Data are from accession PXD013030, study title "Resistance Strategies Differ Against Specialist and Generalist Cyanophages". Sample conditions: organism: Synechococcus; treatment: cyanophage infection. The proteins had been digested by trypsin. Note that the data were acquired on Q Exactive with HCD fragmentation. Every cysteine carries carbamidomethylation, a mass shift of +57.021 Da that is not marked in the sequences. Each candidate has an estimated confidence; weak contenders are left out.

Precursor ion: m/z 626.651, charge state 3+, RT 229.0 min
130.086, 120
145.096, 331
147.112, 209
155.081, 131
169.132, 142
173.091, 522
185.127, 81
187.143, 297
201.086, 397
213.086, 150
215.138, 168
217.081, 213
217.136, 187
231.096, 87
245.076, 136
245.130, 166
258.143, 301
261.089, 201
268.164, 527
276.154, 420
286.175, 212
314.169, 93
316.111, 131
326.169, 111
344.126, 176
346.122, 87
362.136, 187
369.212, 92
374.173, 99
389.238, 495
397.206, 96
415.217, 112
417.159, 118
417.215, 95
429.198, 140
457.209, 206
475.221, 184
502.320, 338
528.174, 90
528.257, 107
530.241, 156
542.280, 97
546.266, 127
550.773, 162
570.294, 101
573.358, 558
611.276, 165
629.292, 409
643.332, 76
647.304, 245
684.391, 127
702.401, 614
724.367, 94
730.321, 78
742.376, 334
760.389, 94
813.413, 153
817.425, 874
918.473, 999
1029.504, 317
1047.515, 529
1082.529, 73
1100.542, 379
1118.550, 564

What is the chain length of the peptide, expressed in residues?
17 residues.

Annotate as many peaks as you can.
130.086 y1-17, 145.096 a2, 147.112 y1, 155.081 b2-18, 173.091 b2, 185.127 int(IA), 187.143 int(TL-28), 201.086 int(AE), 213.086 int(ET-18), 215.138 int(TL), 217.081 int(TD), 217.136 int(LM-28), 231.096 int(ET), 245.076 int(DE), 245.130 int(LM), 258.143 y2-18, 261.089 int(ME), 268.164 b3-18, 276.154 y2, 286.175 b3, 314.169 int(IAE), 316.111 int(DEA), 344.126 int(MET-18), 346.122 int(ETD), 362.136 int(MET), 374.173 int(LME), 389.238 y3, 415.217 int(ETIA), 417.159 int(AETD), 417.215 b4, 429.198 int(DEAL), 475.221 int(TLME), 502.320 y4, 550.773 y10-18^2, 573.358 y5, 629.292 b6-18, 647.304 b6, 684.391 y6-18, 702.401 y6, 742.376 b7-18, 760.389 b7, 813.413 b8-18, 817.425 y7, 918.473 y8, 1029.504 y9-18, 1047.515 y9, 1100.542 y10-18, 1118.550 y10

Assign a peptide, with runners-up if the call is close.
ATLMETIAETDEALIEK
ID confidence: 99%

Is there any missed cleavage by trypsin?
None present.

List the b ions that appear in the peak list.
b2, b3, b4, b6 and b7.

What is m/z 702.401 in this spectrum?
m/z 702.401 corresponds to y6, i.e. the last 6 residues (EALIEK), charge 1+.